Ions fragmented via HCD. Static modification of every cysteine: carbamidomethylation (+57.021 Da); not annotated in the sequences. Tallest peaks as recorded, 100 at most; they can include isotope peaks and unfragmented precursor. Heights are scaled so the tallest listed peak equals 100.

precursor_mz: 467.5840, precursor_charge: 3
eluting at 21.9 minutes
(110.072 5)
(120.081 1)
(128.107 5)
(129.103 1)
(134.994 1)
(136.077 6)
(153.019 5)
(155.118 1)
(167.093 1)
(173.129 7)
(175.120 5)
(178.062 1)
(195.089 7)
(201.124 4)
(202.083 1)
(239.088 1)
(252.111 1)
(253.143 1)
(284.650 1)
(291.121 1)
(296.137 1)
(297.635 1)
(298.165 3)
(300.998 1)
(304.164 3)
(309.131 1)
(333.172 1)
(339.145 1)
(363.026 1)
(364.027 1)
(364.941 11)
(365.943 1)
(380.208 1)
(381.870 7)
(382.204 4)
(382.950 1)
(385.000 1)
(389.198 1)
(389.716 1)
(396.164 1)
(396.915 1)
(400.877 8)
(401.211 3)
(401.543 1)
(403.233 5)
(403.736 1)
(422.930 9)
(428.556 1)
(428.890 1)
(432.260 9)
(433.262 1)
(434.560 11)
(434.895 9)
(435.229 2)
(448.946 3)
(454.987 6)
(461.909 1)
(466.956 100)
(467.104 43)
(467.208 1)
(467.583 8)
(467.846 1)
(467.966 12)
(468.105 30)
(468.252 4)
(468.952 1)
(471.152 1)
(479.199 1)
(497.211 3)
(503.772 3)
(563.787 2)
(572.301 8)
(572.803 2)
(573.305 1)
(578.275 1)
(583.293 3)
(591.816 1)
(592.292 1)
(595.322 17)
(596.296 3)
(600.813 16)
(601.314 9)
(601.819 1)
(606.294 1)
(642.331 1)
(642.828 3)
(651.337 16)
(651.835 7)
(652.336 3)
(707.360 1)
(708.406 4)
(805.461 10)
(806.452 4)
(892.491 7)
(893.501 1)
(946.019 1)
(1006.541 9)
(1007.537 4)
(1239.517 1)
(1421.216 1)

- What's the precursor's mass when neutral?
  Multiplying (m/z − 1.00728) by 3 gives a neutral mass of 1399.730 Da.

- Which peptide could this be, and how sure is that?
  VTGHNSPLYKRQ[+0.9840] (confidence 99%)

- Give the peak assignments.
  imm. H at 110.072 | imm. Y at 136.077 | int(GH-28) at 167.093 | a2 at 173.129 | int(GH) at 195.089 | b2 at 201.124 | int(NS) at 202.083 | int(HN) at 252.111 | int(TGH) at 296.137 | y4(2+) at 298.165 | y2 at 304.164 | int(GHN) at 309.131 | int(HNS) at 339.145 | y9(3+) at 381.870 | y9(3+) 13C at 382.204 | int(GHNS) at 396.164 | y10(3+) at 400.877 | y10(3+) 13C at 401.211 | y10(3+) 13C2 at 401.543 | y6(2+) at 403.233 | y6(2+) 13C at 403.736 | y3 at 432.260 | y3 13C at 433.262 | y11(3+) at 434.560 | y11(3+) 13C at 434.895 | y11(3+) 13C2 at 435.229 | precursor-17(3+) at 461.909 | precursor(3+) at 467.583 | y8(2+) at 503.772 | y9-17(2+) at 563.787 | y9(2+) at 572.301 | y9(2+) 13C at 572.803 | y9(2+) 13C2 at 573.305 | b6-18 at 578.275 | y4 at 595.322 | y10(2+) at 600.813 | y10(2+) 13C at 601.314 | y10(2+) 13C2 at 601.819 | y11-18(2+) at 642.331 | y11-17(2+) at 642.828 | y11(2+) at 651.337 | y11(2+) 13C at 651.835 | y11(2+) 13C2 at 652.336 | y5 at 708.406 | y6 at 805.461 | y7 at 892.491 | y7 13C at 893.501 | y8 at 1006.541 | y8 13C at 1007.537